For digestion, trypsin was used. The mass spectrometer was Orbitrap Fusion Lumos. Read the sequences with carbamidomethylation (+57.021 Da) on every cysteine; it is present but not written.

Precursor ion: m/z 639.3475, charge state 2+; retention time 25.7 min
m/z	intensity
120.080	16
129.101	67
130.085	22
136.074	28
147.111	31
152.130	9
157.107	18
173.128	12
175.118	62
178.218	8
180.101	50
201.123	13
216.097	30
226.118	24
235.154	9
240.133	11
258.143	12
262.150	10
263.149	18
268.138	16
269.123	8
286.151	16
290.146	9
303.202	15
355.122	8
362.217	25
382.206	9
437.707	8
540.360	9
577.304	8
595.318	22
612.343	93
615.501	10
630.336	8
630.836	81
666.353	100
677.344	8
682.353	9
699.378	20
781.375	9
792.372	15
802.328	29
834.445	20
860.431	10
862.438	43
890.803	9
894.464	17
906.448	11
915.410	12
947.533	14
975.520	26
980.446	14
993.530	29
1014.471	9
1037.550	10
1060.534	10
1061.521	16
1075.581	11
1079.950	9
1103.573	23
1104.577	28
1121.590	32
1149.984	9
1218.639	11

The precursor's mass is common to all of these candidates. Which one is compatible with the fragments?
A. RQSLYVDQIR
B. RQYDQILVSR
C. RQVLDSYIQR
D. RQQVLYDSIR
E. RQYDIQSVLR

RQVLDSYIQR, candidate C.

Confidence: firm
What each peak is: {"666.353": "y(5)", "612.343": "b(5)", "630.836": "prec-17^2", "175.118": "y(1)", "862.438": "b(7)", "1121.590": "y(9)", "993.530": "y(8)", "1104.577": "b(9)+i", "136.074": "imm. Y", "975.520": "b(8)", "1103.573": "b(9)", "595.318": "b(5)-17", "834.445": "a(7)", "699.378": "b(6)", "157.107": "y(1)-18", "894.464": "y(7)", "286.151": "y(2)-17", "268.138": "b(2)-17", "1075.581": "a(9)", "682.353": "b(6)-17", "781.375": "y(6)", "630.336": "prec-18^2"}